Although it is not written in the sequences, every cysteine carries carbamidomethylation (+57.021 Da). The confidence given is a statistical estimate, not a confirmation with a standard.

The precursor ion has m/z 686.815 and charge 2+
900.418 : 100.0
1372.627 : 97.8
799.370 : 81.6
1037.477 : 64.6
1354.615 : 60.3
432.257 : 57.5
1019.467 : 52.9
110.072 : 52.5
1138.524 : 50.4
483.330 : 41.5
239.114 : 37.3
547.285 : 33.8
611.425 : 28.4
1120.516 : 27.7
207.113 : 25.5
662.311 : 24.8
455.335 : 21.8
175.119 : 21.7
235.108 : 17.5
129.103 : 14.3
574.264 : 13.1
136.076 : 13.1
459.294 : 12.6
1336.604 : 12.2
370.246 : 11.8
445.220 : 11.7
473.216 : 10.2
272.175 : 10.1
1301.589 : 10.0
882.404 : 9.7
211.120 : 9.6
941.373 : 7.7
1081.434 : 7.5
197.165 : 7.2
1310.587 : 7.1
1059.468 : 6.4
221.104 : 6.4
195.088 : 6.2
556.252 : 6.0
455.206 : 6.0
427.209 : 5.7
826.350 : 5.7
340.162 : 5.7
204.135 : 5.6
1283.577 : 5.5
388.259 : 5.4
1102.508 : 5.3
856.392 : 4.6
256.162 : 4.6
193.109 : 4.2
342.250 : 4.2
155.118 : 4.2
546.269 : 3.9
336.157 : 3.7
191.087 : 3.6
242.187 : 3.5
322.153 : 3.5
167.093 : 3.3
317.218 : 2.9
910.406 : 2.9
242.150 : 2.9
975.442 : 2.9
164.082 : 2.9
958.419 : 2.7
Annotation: 175.12 [y1 +R]; 432.26 [y4 +GTV]; 547.29 [y5 +D]; 662.31 [y6 +D]; 799.37 [y7 +H]; 900.42 [y8 +T]; 1037.48 [y9 +H]; 1138.52 [y10 +T]; 1301.59 [y11 +Y]; 235.11 [b2 +AY]; 336.16 [b3 +T]; 473.22 [b4 +H]; 574.26 [b5 +T]; 826.35 [b7 +HD]; 941.37 [b8 +D]; 882.40 [y8-H2O]; 1019.47 [y9-H2O]; 1120.52 [y10-H2O]; 1283.58 [y11-H2O]; 455.21 [b4-H2O]; 556.25 [b5-H2O]; 1081.43 [b10-H2O]; 207.11 [a2]; 445.22 [a4]; 546.27 [a5]; 1372.63 [precursor]; 211.12 [int. TH-CO]; 221.10 [int. TH-H2O]; 239.11 [int. TH]; 322.15 [int. THT-H2O]; 340.16 [int. THT]; 110.07 [imm(H)]; 136.08 [imm(Y)]
Top candidate: AYTHTHDDGTVR (0.99)
PTMs: none | Chemical formula: C57H85N19O21 | Calculated monoisotopic mass: 1371.6167 Da | Intensity explained: 74% | Backbone bonds with an ion: 9 of 11 | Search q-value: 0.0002 | From protein: YbjN domain-containing protein (SRIMR7_20745, A0ABY3Z388) | Position in protein: 108-119 | Observed mass: 1371.615 Da

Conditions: The sample was sourced from Streptomyces rimosus subsp. rimosus. The sample: material: cells. Proteins were subjected to digestion with trypsin. Mass spectrometer used: Q Exactive HF. Charge deconvolution was applied to those fragments whose charge was readable.